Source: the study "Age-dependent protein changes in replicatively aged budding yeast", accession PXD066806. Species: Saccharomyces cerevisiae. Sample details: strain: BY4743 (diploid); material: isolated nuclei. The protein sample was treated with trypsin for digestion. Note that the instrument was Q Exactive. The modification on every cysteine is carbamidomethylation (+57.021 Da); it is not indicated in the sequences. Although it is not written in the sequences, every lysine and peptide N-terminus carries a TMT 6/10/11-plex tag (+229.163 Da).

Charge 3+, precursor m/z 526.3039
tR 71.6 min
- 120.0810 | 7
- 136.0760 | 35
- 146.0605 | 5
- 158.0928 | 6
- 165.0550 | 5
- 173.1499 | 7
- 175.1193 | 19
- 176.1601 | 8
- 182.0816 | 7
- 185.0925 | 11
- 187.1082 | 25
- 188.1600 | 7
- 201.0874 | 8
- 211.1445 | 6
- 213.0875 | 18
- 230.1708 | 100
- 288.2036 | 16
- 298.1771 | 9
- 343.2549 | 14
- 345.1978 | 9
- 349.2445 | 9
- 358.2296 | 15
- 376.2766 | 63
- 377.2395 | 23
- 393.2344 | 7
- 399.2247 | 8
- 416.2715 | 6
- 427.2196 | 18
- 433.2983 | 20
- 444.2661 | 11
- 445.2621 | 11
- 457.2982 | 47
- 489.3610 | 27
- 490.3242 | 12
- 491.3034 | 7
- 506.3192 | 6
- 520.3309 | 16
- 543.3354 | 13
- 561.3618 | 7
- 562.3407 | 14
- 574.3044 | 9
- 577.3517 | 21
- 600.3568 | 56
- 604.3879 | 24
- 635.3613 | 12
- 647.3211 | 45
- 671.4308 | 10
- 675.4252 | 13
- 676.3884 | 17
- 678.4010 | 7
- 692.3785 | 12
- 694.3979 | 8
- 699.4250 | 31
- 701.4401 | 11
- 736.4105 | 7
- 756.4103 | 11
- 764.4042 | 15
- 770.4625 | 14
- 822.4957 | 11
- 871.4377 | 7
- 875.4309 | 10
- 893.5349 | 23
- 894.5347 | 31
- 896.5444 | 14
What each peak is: 230.1708 tag ion | 345.1978 b1 | 376.2766 y1 | 416.2715 a2 | 433.2983 y2 | 444.2661 b2 | 520.3309 y3 | 543.3354 b3 | 577.3517 y4 | 600.3568 b4 | 671.4308 a5 | 678.4010 y5 | 699.4250 b5 | 770.4625 b6
ID: DVVGVAETGSGK, 99%
Modified residues: only the fixed ones
Precursor mass error: +1.6 ppm
Backbone bonds with an ion: 11 of 11
Source protein: ATP-dependent RNA helicase DBP3 (DBP3, P20447)
Location: 151-162
Species: Saccharomyces cerevisiae